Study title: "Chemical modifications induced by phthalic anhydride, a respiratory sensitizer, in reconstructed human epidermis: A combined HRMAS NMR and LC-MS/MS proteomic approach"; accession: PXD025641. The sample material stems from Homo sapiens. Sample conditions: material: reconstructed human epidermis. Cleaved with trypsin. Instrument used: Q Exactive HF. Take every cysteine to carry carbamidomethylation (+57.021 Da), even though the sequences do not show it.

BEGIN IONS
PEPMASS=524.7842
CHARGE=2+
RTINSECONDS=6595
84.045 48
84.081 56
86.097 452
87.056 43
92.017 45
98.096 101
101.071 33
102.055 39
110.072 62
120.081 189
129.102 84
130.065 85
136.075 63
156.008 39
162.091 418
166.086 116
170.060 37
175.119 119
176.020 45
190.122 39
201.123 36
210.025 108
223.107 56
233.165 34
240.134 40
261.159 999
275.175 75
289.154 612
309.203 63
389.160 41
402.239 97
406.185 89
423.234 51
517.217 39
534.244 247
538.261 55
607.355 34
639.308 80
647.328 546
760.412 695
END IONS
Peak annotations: y1 +R = 175.119, y3 +AC = 406.185, y4 +Q = 534.244, y5 +I = 647.328, y6 +I = 760.412, b2 +[Delta:H(2)C(2)]-VY = 289.154, b3 +I = 402.239, y3-NH3 = 389.160, y4-NH3 = 517.217, a1 = 98.096, a2 = 261.159, immonium Q-NH3 = 84.045, immonium L/I = 86.097, immonium Q = 101.071, immonium Y = 136.075
Peptide: [Delta:H(2)C(2)]-VYIIQACR
Reliability: fairly high, 85%
Alternatives: anything else (very low, 15%)
Error: +0.3 ppm
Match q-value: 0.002
Protein: Caspase-14 (CASP14, P31944)
Protein's organism: Homo sapiens